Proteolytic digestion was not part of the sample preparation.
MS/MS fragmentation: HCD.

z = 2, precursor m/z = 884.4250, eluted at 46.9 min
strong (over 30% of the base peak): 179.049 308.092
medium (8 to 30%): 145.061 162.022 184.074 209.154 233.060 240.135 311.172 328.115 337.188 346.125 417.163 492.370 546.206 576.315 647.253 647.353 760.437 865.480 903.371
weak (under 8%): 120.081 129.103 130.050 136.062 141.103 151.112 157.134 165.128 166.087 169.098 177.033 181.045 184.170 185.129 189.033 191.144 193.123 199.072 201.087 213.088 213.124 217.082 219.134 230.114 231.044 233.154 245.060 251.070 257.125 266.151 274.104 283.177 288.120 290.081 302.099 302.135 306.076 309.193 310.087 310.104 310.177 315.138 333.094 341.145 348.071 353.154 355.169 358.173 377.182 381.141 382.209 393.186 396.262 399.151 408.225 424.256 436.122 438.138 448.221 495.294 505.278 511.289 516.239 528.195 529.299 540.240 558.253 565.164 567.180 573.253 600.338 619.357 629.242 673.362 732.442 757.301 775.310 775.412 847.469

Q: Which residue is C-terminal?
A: Serine, i.e. S.

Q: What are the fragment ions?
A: 219.134 (y2), 529.299 (y6), 600.338 (y7), 865.480 (y10), 130.050 (b1), 217.082 (b2), 346.125 (b3), 417.163 (b4), 546.206 (b5), 647.253 (b6), 775.310 (b7), 903.371 (b8), 511.289 (y6-H2O), 847.469 (y10-H2O), 199.072 (b2-H2O), 328.115 (b3-H2O), 399.151 (b4-H2O), 528.195 (b5-H2O), 629.242 (b6-H2O), 757.301 (b7-H2O), 240.135 (int(PAA)), 266.151 (int(PPA)), 288.120 (int(SEA)), 302.135 (int(AET)), 311.172 (int(AAPA)), 337.188 (int(PPAA)), 358.173 (int(TQQ)), 408.225 (int(PAAPA)), 424.256 (int(PAAAL)), 505.278 (int(PPAAPA))

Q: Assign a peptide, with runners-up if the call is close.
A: [+42.0106]-SSEAETQQPPAAPAAALS
ID confidence: near certain

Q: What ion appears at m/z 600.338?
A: The ion observed at m/z 600.338 is y7. It represents the last 7 residues (APAAALS), charge 1+.